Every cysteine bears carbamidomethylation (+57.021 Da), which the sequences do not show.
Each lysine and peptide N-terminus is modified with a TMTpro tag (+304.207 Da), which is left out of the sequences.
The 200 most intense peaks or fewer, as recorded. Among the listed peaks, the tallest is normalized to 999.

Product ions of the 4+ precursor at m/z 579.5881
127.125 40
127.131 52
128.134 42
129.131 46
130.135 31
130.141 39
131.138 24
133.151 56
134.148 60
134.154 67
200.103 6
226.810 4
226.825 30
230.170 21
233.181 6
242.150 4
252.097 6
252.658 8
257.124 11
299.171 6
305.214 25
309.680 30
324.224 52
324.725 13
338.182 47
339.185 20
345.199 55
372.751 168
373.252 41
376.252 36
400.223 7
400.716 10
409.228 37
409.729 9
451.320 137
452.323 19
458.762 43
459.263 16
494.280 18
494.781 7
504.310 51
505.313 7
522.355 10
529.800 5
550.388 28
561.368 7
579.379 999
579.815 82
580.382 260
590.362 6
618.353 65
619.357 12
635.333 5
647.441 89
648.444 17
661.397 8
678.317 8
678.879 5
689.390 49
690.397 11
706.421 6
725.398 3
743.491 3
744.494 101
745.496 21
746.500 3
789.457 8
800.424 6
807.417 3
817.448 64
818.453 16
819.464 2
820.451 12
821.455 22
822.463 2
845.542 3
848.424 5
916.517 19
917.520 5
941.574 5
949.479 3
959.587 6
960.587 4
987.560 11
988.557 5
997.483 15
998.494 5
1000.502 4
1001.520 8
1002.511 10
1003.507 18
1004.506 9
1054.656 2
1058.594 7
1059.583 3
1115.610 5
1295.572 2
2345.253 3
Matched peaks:
m/z 127.125: reporter ion
m/z 127.131: reporter ion
m/z 128.134: reporter ion
m/z 129.131: reporter ion
m/z 130.135: reporter ion
m/z 130.141: reporter ion
m/z 131.138: reporter ion
m/z 133.151: reporter ion
m/z 134.148: reporter ion
m/z 134.154: reporter ion
m/z 200.103: internal AQ
m/z 242.150: internal QL
m/z 257.124: internal AGQ
m/z 299.171: internal AQV
m/z 305.214: tag ion
m/z 324.224: y3 2+
m/z 324.725: y3 2+ M+1
m/z 372.751: y4 2+
m/z 373.252: y4 2+ M+1
m/z 376.252: b1
m/z 451.320: y1
m/z 452.323: y1 M+1
m/z 504.310: b2
m/z 505.313: b2 M+1
m/z 550.388: y2
m/z 590.362: a3
m/z 618.353: b3
m/z 619.357: b3 M+1
m/z 647.441: y3
m/z 648.444: y3 M+1
m/z 661.397: a4
m/z 689.390: b4
m/z 690.397: b4 M+1
m/z 744.494: y4
m/z 745.496: y4 M+1
m/z 746.500: y4 M+2
m/z 789.457: a5
m/z 800.424: b5-NH3
m/z 817.448: b5
m/z 818.453: b5 M+1
m/z 819.464: b5 M+2
m/z 845.542: y5
m/z 916.517: b6
m/z 917.520: b6 M+1
m/z 941.574: y7-H2O
m/z 959.587: y7
m/z 960.587: y7 M+1
m/z 987.560: b7
m/z 988.557: b7 M+1
m/z 1054.656: y8-H2O
m/z 1058.594: b8
m/z 1115.610: b9
Putative peptide: AQNAQVAAGQLGGTPPVK
Conf.: 99%
Modified residues: only the fixed ones; Mass error: -0.9 ppm; Intensity explained: 46%; Measured neutral mass: 2314.323 Da; Order taken from the database: Q10-L11

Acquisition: The proteins were cleaved with trypsin. What were the spectra measured on? Orbitrap Fusion Lumos.